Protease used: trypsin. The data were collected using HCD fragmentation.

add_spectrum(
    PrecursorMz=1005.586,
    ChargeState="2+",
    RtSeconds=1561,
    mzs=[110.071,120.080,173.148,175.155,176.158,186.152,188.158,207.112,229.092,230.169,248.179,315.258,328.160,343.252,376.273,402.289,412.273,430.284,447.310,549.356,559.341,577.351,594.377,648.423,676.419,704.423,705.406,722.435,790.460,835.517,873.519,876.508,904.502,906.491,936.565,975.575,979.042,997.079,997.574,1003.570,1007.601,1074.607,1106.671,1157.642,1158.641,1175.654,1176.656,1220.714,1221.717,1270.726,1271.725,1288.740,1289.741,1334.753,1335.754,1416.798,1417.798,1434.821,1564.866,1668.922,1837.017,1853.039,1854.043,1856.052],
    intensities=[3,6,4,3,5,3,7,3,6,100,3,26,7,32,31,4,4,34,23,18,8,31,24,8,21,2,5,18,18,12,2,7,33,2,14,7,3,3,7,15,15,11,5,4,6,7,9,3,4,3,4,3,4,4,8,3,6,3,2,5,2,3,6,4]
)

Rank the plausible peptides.
[TMT6plex]-ISFVNNVATLQFAK[TMT6plex] (99%)

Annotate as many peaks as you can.
376.273 (y1), 447.310 (y2), 594.377 (y3), 722.435 (y4), 835.517 (y5), 936.565 (y6), 1007.601 (y7), 1106.671 (y8), 1220.714 (y9), 1334.753 (y10), 343.252 (b1), 430.284 (b2), 577.351 (b3), 676.419 (b4), 790.460 (b5), 904.502 (b6), 1003.570 (b7), 1074.607 (b8), 1175.654 (b9), 1288.740 (b10), 1416.798 (b11), 704.423 (y4-H2O), 705.406 (y4-NH3), 412.273 (b2-H2O), 559.341 (b3-H2O), 1157.642 (b9-H2O), 1270.726 (b10-H2O), 315.258 (a1), 402.289 (a2), 549.356 (a3), 648.423 (a4), 876.508 (a6), 975.575 (a7), 997.079 (parent-NH3++), 229.092 (NN internal), 328.160 (VNN internal), 120.080 (imm F), 230.169 (intact tag), 997.574 (parent-NH3++ iso1), 1158.641 (b9-H2O iso1), 1176.656 (b9 iso1), 1221.717 (y9 iso1), 1271.725 (b10-H2O iso1), 1289.741 (b10 iso1)

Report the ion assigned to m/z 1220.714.
m/z 1220.714 is y9: the last 9 residues (NVATLQFAK), charge 1+.

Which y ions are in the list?
y1, y2, y3, y4, y5, y6, y7, y8, y9 and y10.

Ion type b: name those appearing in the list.
b1, b2, b3, b4, b5, b6, b7, b8, b9, b10 and b11.